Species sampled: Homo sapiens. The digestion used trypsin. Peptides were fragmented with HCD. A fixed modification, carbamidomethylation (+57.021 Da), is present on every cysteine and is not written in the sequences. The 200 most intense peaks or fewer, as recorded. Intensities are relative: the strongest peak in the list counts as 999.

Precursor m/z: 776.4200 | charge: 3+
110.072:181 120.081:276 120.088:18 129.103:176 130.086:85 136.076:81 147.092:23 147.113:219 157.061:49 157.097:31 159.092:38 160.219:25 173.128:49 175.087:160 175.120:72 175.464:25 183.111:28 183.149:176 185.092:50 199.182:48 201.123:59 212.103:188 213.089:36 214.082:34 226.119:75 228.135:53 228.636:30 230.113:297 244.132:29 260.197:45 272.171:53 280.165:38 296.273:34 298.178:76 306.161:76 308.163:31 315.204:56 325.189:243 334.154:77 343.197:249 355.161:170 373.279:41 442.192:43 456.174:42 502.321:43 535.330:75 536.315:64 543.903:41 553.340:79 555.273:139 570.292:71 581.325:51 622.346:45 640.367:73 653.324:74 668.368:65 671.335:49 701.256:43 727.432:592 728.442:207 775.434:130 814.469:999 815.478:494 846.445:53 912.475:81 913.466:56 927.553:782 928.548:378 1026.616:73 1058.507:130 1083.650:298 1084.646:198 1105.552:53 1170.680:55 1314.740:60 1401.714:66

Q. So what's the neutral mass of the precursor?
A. 2326.238 Da, found by subtracting 1.00728 from the m/z and multiplying the difference by 3.

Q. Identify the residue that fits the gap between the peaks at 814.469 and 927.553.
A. The interval measures 113.084 and matches leucine or isoleucine (L/I), residue mass 113.084.

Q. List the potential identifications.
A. QTLPISGSQTGSSGVISPQELLK (near certain, 99%)

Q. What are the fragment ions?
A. 147.113 y1, 260.197 y2, 373.279 y3, 502.321 y4, 727.432 y6, 814.469 y7, 927.553 y8, 1026.616 y9, 1083.650 y10, 1170.680 y11, 1314.740 y13, 230.113 b2, 343.197 b3, 553.340 b5, 640.367 b6, 912.475 b9, 129.103 y1-H2O, 130.086 y1-NH3, 212.103 b2-H2O, 213.089 b2-NH3, 325.189 b3-H2O, 535.330 b5-H2O, 536.315 b5-NH3, 622.346 b6-H2O, 315.204 a3, 157.097 GV internal, 173.128 IS-CO internal, 183.111 IS-H2O internal, 185.092 SP internal, 201.123 IS internal, 226.119 PQ internal, 244.132 SGV internal, 280.165 PIS-H2O internal, 298.178 PIS internal, 355.161 PQE internal, 442.192 SPQE internal, 570.292 PISGSQ internal, 581.325 PQELL internal, 728.442 y6 13C, 815.478 y7 13C, 1084.646 y10 13C

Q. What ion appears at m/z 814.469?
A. The ion at m/z 814.469 is y7, corresponding to the last 7 residues (SPQELLK), charge 1+.

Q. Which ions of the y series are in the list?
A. y1, y2, y3, y4, y6, y7, y8, y9, y10, y11 and y13.

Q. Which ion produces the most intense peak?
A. The peak at m/z 814.469 comes from y7, that is, the last 7 residues (SPQELLK), charge 1+.

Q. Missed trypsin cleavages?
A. No missed cleavages.